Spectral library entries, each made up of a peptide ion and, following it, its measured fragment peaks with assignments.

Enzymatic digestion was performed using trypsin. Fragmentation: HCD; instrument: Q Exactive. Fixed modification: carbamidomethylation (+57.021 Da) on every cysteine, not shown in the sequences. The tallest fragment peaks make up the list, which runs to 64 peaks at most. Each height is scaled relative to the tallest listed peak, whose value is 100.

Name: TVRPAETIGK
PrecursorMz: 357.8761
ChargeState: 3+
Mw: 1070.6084
data:
- [84.045, 15, "imm(E-18)"]
- [84.081, 11, "imm(K-17)"]
- [86.097, 17, "imm(L/I)"]
- [96.770, 2]
- [96.777, 3]
- [101.071, 5]
- [102.055, 8, "imm(E)"]
- [112.087, 1, "imm(R-17)"]
- [128.107, 2]
- [129.102, 16, "y1-18"]
- [130.086, 6, "y1-17"]
- [133.985, 24]
- [147.112, 19, "y1"]
- [155.117, 1]
- [173.128, 29, "a2"]
- [177.937, 2]
- [179.115, 3, "b3^2+"]
- [183.148, 6]
- [186.123, 5, "y2-18"]
- [187.107, 1, "y2-17"]
- [187.143, 4]
- [187.904, 3]
- [189.937, 2]
- [201.123, 3, "b2"]
- [204.133, 32, "y2"]
- [205.914, 100]
- [205.930, 1]
- [211.143, 5]
- [215.137, 1]
- [223.925, 22]
- [237.886, 1]
- [239.149, 3]
- [241.935, 24]
- [249.161, 3]
- [256.174, 1]
- [260.196, 4]
- [263.901, 3]
- [281.912, 19]
- [313.884, 12]
- [314.892, 3]
- [317.216, 9, "y3"]
- [418.264, 7, "y4"]
- [426.244, 1]
- [427.247, 6, "y8-18^2+"]
- [428.240, 1]
- [436.251, 21, "y8^2+"]
- [454.236, 3, "internal RPAE"]
- [476.781, 7, "y9-18^2+"]
- [485.785, 22, "y9^2+"]
- [497.318, 1, "a5"]
- [507.302, 1, "b5-18"]
- [525.312, 7, "b5"]
- [553.305, 1]
- [555.286, 3]
- [626.359, 1, "a6"]
- [636.339, 1, "b6-18"]
- [640.370, 2]
- [654.353, 9, "b6"]
- [668.370, 1]
- [715.391, 1, "y7"]
- [725.385, 1]
- [755.398, 1, "b7"]
- [767.434, 1]
- [824.453, 1]
Reliability: 0.99

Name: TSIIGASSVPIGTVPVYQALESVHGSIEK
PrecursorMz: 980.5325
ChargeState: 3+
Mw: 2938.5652
data:
- [211.143, 3, "internal PI"]
- [268.164, 6, "internal PIG"]
- [284.159, 22, "b3-18"]
- [302.170, 17, "b3"]
- [351.201, 9]
- [353.217, 3]
- [369.212, 9, "internal PIGT"]
- [384.185, 5]
- [387.259, 3, "a4"]
- [412.218, 5]
- [415.254, 6, "b4"]
- [424.254, 7]
- [430.230, 3]
- [440.285, 6]
- [450.269, 20]
- [452.247, 5]
- [454.266, 3, "b5-18"]
- [468.280, 21, "internal PIGTV"]
- [470.258, 4]
- [497.264, 3]
- [507.293, 3]
- [525.302, 7, "b6-18"]
- [533.291, 8, "y5"]
- [543.313, 6, "b6"]
- [583.344, 3]
- [594.323, 4]
- [612.333, 4, "b7-18"]
- [630.344, 4, "b7"]
- [667.337, 3]
- [670.349, 9, "y6"]
- [681.354, 8]
- [685.347, 4]
- [699.365, 6, "b8-18"]
- [711.402, 4]
- [723.403, 3]
- [769.420, 3, "y7"]
- [770.429, 3]
- [780.420, 9]
- [798.432, 13, "b9-18"]
- [816.440, 4, "b9"]
- [828.930, 17, "y15^2+"]
- [851.461, 3]
- [856.449, 8, "y8"]
- [878.464, 4, "y16^2+"]
- [957.498, 9, "y18^2+"]
- [985.490, 6, "y9"]
- [989.516, 3]
- [1053.562, 9, "y20-18^2+"]
- [1062.568, 100, "y20^2+"]
- [1098.574, 6, "y10"]
- [1112.100, 10, "y21^2+"]
- [1155.620, 3, "y22^2+"]
- [1169.611, 8, "y11"]
- [1199.136, 7, "y23^2+"]
- [1234.654, 3, "y24^2+"]
- [1263.168, 10, "y25^2+"]
- [1264.643, 3]
- [1297.671, 5, "y12"]
- [1319.709, 3, "y26^2+"]
- [1460.731, 8, "y13"]
- [1656.855, 77, "y15"]
- [1755.925, 5, "y16"]
- [1913.985, 4, "y18"]
- [2124.137, 7, "y20"]
Reliability: 0.90

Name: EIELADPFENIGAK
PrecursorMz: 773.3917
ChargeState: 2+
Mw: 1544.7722
data:
- [110.055, 2]
- [117.948, 2]
- [129.065, 3, "internal GA"]
- [129.102, 2, "y1-18"]
- [147.112, 4, "y1"]
- [148.060, 2]
- [185.128, 2, "internal LA"]
- [187.070, 2, "internal AD"]
- [197.128, 22]
- [201.086, 2]
- [215.138, 50, "a2"]
- [218.150, 2, "y2"]
- [225.122, 26, "b2-18"]
- [243.133, 33, "b2"]
- [244.165, 2]
- [268.165, 2]
- [275.170, 10, "y3"]
- [296.159, 4, "internal ELA-18"]
- [300.154, 5, "internal LAD"]
- [314.170, 5, "internal ELA"]
- [326.169, 5]
- [354.164, 30, "b3-18"]
- [356.219, 2, "internal IEL"]
- [365.180, 3]
- [372.175, 33, "b3"]
- [374.170, 4, "internal PFE"]
- [384.211, 2]
- [388.254, 5, "y4"]
- [398.190, 2]
- [411.185, 5]
- [421.243, 3]
- [429.194, 6, "internal ELAD"]
- [438.232, 10, "y8^2+"]
- [439.253, 6]
- [443.211, 7]
- [449.237, 2]
- [457.264, 2, "a4"]
- [467.248, 13, "b4-18"]
- [485.260, 8, "b4"]
- [488.211, 4, "internal PFEN"]
- [489.198, 2, "internal DPFE"]
- [495.745, 2, "y9^2+"]
- [502.296, 10, "y5"]
- [528.301, 2, "a5"]
- [538.284, 4, "b5-18"]
- [556.296, 3, "b5"]
- [573.299, 2]
- [601.296, 6, "internal PFENI"]
- [631.338, 7, "y6"]
- [671.320, 2, "b6"]
- [712.328, 2]
- [716.321, 4]
- [778.405, 5, "y7"]
- [787.358, 3]
- [857.450, 2, "y8-18"]
- [858.436, 3, "y8-17"]
- [875.457, 100, "y8"]
- [972.481, 2, "y9-18"]
- [973.465, 3, "y9-17"]
- [990.484, 49, "y9"]
- [1061.521, 43, "y10"]
- [1174.604, 18, "y11"]
- [1285.631, 2, "y12-18"]
- [1303.646, 14, "y12"]
Reliability: 0.99